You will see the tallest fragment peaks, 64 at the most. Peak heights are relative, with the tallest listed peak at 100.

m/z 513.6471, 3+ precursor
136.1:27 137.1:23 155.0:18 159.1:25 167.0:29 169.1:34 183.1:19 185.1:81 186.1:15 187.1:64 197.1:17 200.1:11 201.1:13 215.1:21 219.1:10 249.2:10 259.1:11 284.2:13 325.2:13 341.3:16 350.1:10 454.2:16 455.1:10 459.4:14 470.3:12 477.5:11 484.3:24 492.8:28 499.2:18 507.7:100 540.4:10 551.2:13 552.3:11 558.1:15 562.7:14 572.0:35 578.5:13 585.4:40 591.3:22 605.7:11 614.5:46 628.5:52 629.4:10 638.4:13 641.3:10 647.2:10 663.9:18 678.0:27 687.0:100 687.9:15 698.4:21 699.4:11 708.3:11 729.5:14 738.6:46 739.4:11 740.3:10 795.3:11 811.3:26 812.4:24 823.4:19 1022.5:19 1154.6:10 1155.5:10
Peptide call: R(+10.01)PSR(+10.01)PINITSLVR(+10.01)
Certainty: confident
Error: -0.0 ppm
Share of listed intensity explained: 41%
Bond coverage: 10 of 12
Organism: Homo sapiens
Labelled peaks:
- 185.1: y(1)
- 259.1: b(4)^2
- 284.2: y(2)
- 484.3: y(4)
- 507.7: p-18^3
- 572.0: b(10)^2
- 585.4: y(5)
- 614.5: b(5)
- 628.5: b(11)^2
- 638.4: y(11)^2
- 678.0: b(12)^2 or y(12)-18^2
- 687.0: y(12)^2
- 698.4: y(6)
- 699.4: y(6) isotope
- 1022.5: y(9)

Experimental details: The sample comes from Homo sapiens. The measurements were made on Orbitrap Fusion. Expect fragment mass errors of up to 0.5 m/z.